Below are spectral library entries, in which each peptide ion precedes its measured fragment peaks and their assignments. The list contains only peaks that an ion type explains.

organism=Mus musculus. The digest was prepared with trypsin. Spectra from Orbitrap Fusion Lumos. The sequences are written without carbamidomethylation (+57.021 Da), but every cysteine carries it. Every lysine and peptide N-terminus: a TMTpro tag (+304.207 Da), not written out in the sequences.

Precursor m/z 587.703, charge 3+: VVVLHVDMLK
110.071 69 imm(H)
209.140 6 int HV-CO
223.155 2 int LH-CO
237.134 5 int HV
251.148 5 int LH
305.214 18 tag ion
350.219 3 int VLH
352.162 7 int HVD
376.288 8 a1
404.283 25 b1
451.320 56 y1
465.246 3 int LHVD
475.357 2 a2
503.351 45 b2
564.404 23 y2
574.425 4 a3
580.346 9 y7(2+)
602.420 83 b3
687.508 6 a4
695.444 23 y3
715.504 100 b4
810.471 36 y4
824.568 6 a5
852.563 23 b5
891.530 2 y5-H2O
909.538 21 y5
951.632 4 b6
1046.598 10 y6
1066.658 47 b7
1159.683 2 y7
1197.697 3 b8
1761.096 2 parent
P(correct): 0.99

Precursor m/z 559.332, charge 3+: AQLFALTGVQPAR
120.081 51 imm(F)
157.133 2 int AL-CO
158.092 2 y1-NH3
159.076 1 int TG
169.097 2 int PA
175.119 10 y1
185.128 1 int AL
187.144 2 int LT-CO
191.118 2 int FA-CO
197.128 2 int LT-H2O
215.139 3 int LT
219.113 2 int FA
228.134 1 int VQ
229.129 2 y2-NH3
258.145 2 int TGV
268.166 1 int ALT-H2O
285.155 1 int GVQ
286.176 1 int ALT
297.156 1 int QPA
305.214 5 tag ion
326.182 16 y3-NH3
343.209 17 y3
348.257 2 a1
376.252 15 b1
386.203 1 int TGVQ
412.243 1 y8-H2O(2+)
453.257 3 y4-H2O
454.241 5 y4-NH3
471.268 10 y4
476.315 4 a2
504.310 68 b2
570.336 12 y5
589.399 10 a3
610.331 1 y6-NH3
617.394 100 b3
627.357 49 y6
710.393 1 y7-H2O
711.379 1 y7-NH3
728.405 54 y7
736.467 7 a4
764.462 40 b4
807.504 2 a5
823.478 4 y8-H2O
835.499 39 b5
841.488 22 y8
894.514 6 y9-H2O
912.525 21 y9
948.583 2 b6
1041.582 3 y10-H2O
1059.593 4 y10
P(correct): 0.99

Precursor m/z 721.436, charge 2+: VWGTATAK
159.091 9 imm(W)
244.108 4 int WG
305.214 72 tag ion
376.288 73 a1
404.283 100 b1
451.320 43 y1
522.357 25 y2
562.368 9 a2
590.362 14 b2
623.405 16 y3
647.384 11 b3
694.442 10 y4
748.431 23 b4
791.476 4 a5
795.488 7 y5
801.459 4 b5-H2O
819.468 9 b5
834.499 3 y6-H2O
852.510 15 y6
920.515 13 b6
1038.589 20 y7
P(correct): 0.99

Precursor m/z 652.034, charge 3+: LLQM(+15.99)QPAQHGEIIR
110.071 22 imm(H)
141.102 5 int PA-CO
158.092 7 y1-NH3
169.097 4 int PA
175.119 26 y1
195.087 4 int HG
242.149 5 int LQ
276.101 6 int QM(+15.99)
288.203 6 y2
297.155 9 int QPA
305.214 24 tag ion
306.119 6 int HGE-H2O
324.130 8 int HGE
390.303 20 a1
401.287 11 y3
418.298 95 b1
437.214 6 int HGEI
503.388 5 a2
530.330 4 y4
531.382 88 b2
587.351 44 y5
620.278 11 int PAQHGE
631.446 8 a3
659.441 65 b3
707.384 10 y6-NH3
724.410 54 y6
742.477 25 b4-CH4SO
806.475 14 b4
835.444 11 y7-NH3
852.468 22 y7
870.537 10 b5-CH4SO
923.505 26 y8
1003.535 8 y9-NH3
1020.558 100 y9
1131.588 12 y10-NH3
1148.617 5 y10
1231.651 8 y11-CH4SO
1359.712 4 y12-CH4SO
P(correct): 0.99

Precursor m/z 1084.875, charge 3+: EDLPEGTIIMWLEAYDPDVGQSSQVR
136.075 7 imm(Y)
158.092 2 y1-NH3
159.091 18 imm(W)
175.119 11 y1
183.149 3 int LP-CO
185.092 3 int DP-CO
186.087 2 int GQ
197.128 3 int TI-H2O
199.108 2 int PE-CO
211.144 2 int LP
213.087 7 int DP
215.139 3 int TI
216.098 3 int QS
227.102 7 int PE
228.134 2 int QV
243.134 5 int LE
272.175 4 int WL-CO
284.122 4 int PEG
290.132 3 int MW-CO
300.170 4 int WL
305.214 11 tag ion
312.155 3 int PDV
314.171 2 int LEA
318.127 4 int MW
385.172 2 int PEGT
402.245 2 y3
406.262 3 a1
431.212 2 int IMW
434.257 3 b1
497.234 2 int PDVGQ
549.284 21 b2
576.311 6 y5
611.342 2 int PEGTII
634.373 3 a3
662.368 58 b3
759.420 5 b4
761.389 12 y7
860.458 41 y8
888.464 10 b5
945.484 18 b6
975.484 3 y9
1018.539 5 a7
1028.521 63 b7-H2O
1046.532 39 b7
1054.521 6 y10-H2O
1072.537 100 y10
1131.616 2 a8
1141.605 35 b8-H2O
1159.615 19 b8
1187.565 7 y11
1272.699 19 b9
1350.624 9 y12
1403.738 12 b10
1589.818 6 b11
P(correct): 0.99